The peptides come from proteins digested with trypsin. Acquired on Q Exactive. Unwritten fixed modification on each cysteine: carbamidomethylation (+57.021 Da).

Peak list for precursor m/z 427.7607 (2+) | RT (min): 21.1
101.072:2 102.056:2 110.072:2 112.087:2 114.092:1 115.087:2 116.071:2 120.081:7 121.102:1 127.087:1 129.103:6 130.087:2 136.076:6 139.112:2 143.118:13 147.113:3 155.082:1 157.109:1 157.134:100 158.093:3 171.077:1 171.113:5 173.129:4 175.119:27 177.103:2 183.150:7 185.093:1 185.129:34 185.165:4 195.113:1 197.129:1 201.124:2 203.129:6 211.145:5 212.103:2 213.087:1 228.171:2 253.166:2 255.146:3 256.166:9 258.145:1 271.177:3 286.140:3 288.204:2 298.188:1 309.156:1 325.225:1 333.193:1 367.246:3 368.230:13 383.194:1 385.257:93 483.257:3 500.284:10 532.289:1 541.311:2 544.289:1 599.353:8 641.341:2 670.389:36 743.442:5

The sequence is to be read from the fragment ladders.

The precursor has m/z 427.7607 and charge 2+, which gives a neutral mass of 853.507 Da.

y series, read from the C-terminus, beginning at water plus a proton (19.018):
y1 175.119: +156.101 = R
y2 288.204: +113.085 = L/I
y3 385.257: +97.053 = P
y4 500.284: +115.027 = D
y5 599.353: +99.069 = V
y6 670.389: +71.036 = A
From the final y ion to the full peptide (MH+): 184.13 = a gap, perhaps A + L/I

The b series is read from the N-terminus and starts from a proton (1.007):
b2 185.129: +184.122 = a gap, perhaps A + L/I
b3 256.166: +71.037 = A

From these steps alone: {184.122}AVDPLR. L = Leu or Ile.

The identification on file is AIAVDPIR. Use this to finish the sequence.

- AI: calculated 184.121, observed 184.122
Total: 853.502 Da calculated, 853.507 Da from the precursor.

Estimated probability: 99%
Fragment matches:
157.134	a2+
385.257	y3+
670.389	y6+
185.129	b2+
175.119	y1+
143.118	int AV-CO
368.230	y3-NH3+
500.284	y4+
256.166	b3+
599.353	y5+
183.150	int PI-CO
211.145	int PI
171.113	int AV
367.246	y3-H2O+
271.177	y2-NH3+
483.257	y4-NH3+
286.140	int AVD
158.093	y1-NH3+
112.087	immonium R-NH3
288.204	y2+
228.171	a3+
157.109	y1-H2O+
213.087	int DP
185.093	int DP-CO
383.194	int AVDP